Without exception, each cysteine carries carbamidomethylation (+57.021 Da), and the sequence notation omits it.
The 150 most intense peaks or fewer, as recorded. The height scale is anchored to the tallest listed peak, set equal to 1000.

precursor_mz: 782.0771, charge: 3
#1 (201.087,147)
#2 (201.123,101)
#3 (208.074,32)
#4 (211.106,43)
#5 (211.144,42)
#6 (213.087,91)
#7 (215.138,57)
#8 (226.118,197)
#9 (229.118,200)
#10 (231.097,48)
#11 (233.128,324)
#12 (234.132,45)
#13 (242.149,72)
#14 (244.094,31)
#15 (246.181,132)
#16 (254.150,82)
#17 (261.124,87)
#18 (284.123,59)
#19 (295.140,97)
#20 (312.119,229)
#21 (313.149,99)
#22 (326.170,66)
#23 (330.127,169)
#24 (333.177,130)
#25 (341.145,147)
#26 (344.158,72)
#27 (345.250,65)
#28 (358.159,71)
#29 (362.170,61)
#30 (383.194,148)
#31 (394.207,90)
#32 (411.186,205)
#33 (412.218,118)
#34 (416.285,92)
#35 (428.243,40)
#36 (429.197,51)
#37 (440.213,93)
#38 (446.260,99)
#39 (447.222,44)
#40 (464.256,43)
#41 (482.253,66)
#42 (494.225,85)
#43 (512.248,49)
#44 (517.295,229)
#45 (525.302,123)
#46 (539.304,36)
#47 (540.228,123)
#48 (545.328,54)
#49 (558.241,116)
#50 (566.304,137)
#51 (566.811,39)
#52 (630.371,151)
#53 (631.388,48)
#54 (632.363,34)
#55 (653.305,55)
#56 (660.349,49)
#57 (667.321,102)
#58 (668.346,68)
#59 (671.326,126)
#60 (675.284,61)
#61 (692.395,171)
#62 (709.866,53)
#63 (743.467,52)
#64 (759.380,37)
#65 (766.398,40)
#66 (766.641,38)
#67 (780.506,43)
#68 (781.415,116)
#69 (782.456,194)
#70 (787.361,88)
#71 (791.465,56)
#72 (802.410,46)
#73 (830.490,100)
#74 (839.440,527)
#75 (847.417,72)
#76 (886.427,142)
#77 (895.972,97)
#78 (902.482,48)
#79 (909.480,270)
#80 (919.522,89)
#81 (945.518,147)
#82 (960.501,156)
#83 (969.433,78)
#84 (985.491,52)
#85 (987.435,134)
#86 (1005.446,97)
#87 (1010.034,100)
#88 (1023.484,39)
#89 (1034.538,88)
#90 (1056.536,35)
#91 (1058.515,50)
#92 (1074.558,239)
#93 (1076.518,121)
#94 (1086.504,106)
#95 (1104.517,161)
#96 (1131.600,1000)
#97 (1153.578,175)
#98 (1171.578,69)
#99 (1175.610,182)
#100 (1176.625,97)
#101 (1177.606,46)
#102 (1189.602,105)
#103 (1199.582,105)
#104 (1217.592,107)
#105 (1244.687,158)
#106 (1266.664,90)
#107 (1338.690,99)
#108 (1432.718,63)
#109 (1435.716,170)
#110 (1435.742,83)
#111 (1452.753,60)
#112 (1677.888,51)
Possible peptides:
#1 VGPVEWLQPYTEDSLIALGEK (almost certain)
Chemical formula: C108H166N24O34
Calculated monoisotopic mass: 2343.1998 Da
Cleavages seen: 14 of 20
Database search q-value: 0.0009
Protein match: Ferrochelatase (hemH, B1XL79)
Stretches of unproven order: V1-P3, V4-E5, L7-Q8, G19-K21
Interpreted peaks: 254.150: b3, 333.177: y3, 428.243: y4-H2O, 446.260: y4, 464.256: b5-H2O, 482.253: b5, 517.295: y5, 630.371: y6, 668.346: b6, 709.866: y13-NH3++, 743.467: y7, 830.490: y8, 909.480: b8, 945.518: y9, 1056.536: y10-H2O, 1074.558: y10, 1175.610: y11, 1338.690: y12, 1435.742: y13

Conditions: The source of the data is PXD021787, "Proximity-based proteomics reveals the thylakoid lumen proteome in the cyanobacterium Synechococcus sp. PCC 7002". Species listed for the study: Synechococcus sp. and Picosynechococcus sp. PCC 7002. Experimental condition: strain: PCC 7002; material: cells; medium: A+ medium, 37 °C, continuous light; treatment: biotin-phenol 2.5 mM 30 min then H2O2 10 mM 1 min (APEX2 labelling); extract: streptavidin enrichment of biotinylated proteins, on-bead trypsin digest. Protein digestion was performed with trypsin. Acquired on Q Exactive HF-X. Where isotope peaks gave a fragment's charge, it was converted to its singly charged m/z.